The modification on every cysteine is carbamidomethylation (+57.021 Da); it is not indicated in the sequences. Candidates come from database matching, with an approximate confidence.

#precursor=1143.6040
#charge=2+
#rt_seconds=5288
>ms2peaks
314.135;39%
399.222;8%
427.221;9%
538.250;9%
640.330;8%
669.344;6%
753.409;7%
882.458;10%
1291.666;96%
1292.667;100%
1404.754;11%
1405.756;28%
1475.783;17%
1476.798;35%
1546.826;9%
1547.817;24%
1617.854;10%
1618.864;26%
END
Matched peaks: 1291.67: y12 | 1404.75: y13 | 1475.78: y14 | 1546.83: y15 | 1617.85: y16 | 669.34: b6 | 882.46: b9 | 538.25: b5-H2O | 314.14: internal PTD | 427.22: internal LPTD | 1292.67: y12 iso1
Sequence: ELPTDIAAALPAFEAGKEVSTR
How sure: about even
Not ruled out: none found
Precursor neutral mass: 2285.193 Da

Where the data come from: The material is from Microbacterium sp. The sample: strain: HG3. Enzyme: trypsin. Source instrument: Q Exactive HF.